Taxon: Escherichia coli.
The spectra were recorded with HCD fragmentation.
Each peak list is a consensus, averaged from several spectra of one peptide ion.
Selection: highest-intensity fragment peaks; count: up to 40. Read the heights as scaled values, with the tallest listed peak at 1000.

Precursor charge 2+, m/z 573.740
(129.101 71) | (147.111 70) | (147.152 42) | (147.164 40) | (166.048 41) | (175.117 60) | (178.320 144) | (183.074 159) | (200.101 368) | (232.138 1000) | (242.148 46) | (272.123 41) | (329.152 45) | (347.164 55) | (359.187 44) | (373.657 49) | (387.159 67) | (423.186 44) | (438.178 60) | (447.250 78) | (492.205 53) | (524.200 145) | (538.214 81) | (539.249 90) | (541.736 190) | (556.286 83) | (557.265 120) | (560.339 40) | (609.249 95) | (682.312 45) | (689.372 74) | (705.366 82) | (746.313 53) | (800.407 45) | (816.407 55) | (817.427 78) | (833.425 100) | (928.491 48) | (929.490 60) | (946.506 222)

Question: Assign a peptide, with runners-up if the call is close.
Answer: VGDEHADM(ox)EK (0.99)

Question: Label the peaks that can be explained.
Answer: 147.11 (y1) | 423.19 (y3) | 746.31 (y6) | 373.66 (y6 2+) | 438.18 (y7 2+) | 524.20 (y9 2+) | 272.12 (b3) | 538.21 (b5) | 609.25 (b6) | 359.19 (y3-CH4SO) | 682.31 (y6-CH4SO) | 492.21 (y9-CH4SO 2+) | 129.10 (a2) | 541.74 (precursor-CH4SO 2+)